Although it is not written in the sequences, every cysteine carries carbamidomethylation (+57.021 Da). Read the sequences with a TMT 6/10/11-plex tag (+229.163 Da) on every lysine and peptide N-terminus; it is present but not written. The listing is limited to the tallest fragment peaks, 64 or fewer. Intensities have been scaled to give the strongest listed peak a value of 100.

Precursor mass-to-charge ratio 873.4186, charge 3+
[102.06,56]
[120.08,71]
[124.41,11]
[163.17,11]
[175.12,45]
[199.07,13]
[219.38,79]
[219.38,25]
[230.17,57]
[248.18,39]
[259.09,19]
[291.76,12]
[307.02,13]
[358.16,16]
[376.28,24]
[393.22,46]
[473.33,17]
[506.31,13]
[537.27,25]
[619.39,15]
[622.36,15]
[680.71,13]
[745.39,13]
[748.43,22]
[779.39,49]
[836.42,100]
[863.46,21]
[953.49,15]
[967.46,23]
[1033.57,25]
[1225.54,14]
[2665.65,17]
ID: FCLEGMEESGSEGLDELIFAR, almost certain
Elemental formula: C110[13C]4H177N26[15N]O39S2; Error: +3.7 ppm; Intensity explained: 68%; Backbone bonds with an ion: 12 of 20; From protein: Cytosolic non-specific dipeptidase (CNDP2, Q96KP4); Protein positions: 160-180; Precursor neutral mass: 2617.234 Da; Residues the ladder does not order: F1-C2, L3-E4, S9-E12, G13-L14, F19-A20
Marked peaks: 102.06 [imm(E)], 120.08 [imm(F)], 175.12 [y1], 230.17 [tag ion], 259.09 [EE internal], 358.16 [LDE internal], 393.22 [y3], 506.31 [y4], 537.27 [b2], 619.39 [y5], 622.36 [a3], 748.43 [y6], 779.39 [b4], 836.42 [b5], 863.46 [y7], 967.46 [b6], 1033.57 [y9], 1225.54 [b8]

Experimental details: Taxon: Homo sapiens. Protein cleavage by trypsin. Acquired with HCD fragmentation.